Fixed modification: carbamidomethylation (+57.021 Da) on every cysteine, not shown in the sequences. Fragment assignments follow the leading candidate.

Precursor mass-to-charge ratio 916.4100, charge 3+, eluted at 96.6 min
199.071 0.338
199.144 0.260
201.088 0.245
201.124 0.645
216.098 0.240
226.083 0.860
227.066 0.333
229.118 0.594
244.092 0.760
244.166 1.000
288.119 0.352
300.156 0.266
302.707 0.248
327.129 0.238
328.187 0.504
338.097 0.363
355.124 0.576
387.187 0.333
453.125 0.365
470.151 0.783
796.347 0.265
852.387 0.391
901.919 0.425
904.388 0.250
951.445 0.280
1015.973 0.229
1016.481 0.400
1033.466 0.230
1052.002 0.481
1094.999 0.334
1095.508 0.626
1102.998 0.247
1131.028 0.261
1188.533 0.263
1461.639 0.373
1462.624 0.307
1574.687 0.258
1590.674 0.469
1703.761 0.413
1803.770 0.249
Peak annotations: 244.166 y2, 226.083 b2-18, 470.151 b4-18, 244.092 b2, 201.124 internal EV-28, 1095.508 y20^2 isotope, 229.118 internal EV, 355.124 b3-18, 328.187 internal EVV, 1590.674 y14, 901.919 y16^2, 1703.761 y15, 1016.481 y18^2 isotope, 852.387 y15^2, 1461.639 y13, 288.119 internal SAE, 1094.999 y20^2, 227.066 b2-17, 387.187 internal KEE, 951.445 y17^2, 300.156 internal AEV, 199.144 internal VV, 904.388 y8, 201.088 internal AE, 216.098 a2, 1015.973 y18^2
Top candidate: ENEDASAEVVIENAEDKEEEEGSPK (confidence 90%)
Mods: none | Formula: C111H175N29O52 | Precursor mass error: +5.1 ppm | Explained intensity: 74% | Bond coverage: 10 of 24 | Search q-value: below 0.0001 | Precursor neutral mass: 2746.208 Da

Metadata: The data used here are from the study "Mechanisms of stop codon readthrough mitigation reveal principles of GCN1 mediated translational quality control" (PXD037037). The study's record names Caenorhabditis elegans and Homo sapiens. Protease used: trypsin. Measured on Q Exactive HF (HCD).